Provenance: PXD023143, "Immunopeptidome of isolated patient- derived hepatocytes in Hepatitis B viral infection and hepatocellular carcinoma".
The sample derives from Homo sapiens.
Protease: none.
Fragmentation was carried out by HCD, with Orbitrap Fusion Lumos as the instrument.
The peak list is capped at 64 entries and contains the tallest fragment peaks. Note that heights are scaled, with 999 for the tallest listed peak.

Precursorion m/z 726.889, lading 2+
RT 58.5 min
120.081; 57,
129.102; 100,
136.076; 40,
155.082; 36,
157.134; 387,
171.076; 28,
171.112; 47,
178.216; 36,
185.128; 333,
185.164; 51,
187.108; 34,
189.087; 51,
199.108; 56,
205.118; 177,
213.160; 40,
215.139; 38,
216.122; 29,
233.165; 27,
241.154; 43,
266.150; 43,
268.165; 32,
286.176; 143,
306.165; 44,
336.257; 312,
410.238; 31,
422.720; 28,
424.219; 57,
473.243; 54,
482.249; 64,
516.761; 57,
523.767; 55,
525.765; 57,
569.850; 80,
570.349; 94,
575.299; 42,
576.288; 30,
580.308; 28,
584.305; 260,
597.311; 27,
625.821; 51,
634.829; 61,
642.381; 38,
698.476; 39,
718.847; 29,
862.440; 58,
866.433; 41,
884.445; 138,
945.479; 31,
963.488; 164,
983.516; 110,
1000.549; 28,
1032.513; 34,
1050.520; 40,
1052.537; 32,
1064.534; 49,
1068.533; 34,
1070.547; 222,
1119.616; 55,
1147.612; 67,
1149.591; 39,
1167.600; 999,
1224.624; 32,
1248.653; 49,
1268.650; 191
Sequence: AITPSVSRTSFTSV
Assignment confidence: 99%
Elemental formula: C63H105N17O22
Calculated mass: 1451.7620 Da
Share of listed intensity explained: 66%
Bond coverage: 8 of 13
Protein match: Keratin, type II cytoskeletal 5 (KRT5, P13647)
Protein positions: 22-35
Order not fixed by the main ion series: A1-I2, S7-S10, S13-V14
Peak assignments:
205.118: y(2)
306.165: y(3)
884.445: y(8)
983.516: y(9)
1070.547: y(10)
1167.600: y(11)
584.305: y(11)^2
1268.650: y(12)
634.829: y(12)^2
185.128: b(2)
286.176: b(3)
1000.549: b(10)
1147.612: b(11)
1248.653: b(12)
187.108: y(2)-H2O
866.433: y(8)-H2O
1052.537: y(10)-H2O
1149.591: y(11)-H2O
575.299: y(11)-H2O^2
625.821: y(12)-H2O^2
268.165: b(3)-H2O
157.134: a(2)
1119.616: a(11)
171.076: internal TS-H2O
171.112: internal TP-CO
189.087: internal TS
199.108: internal TP
215.139: internal IT
120.081: F immonium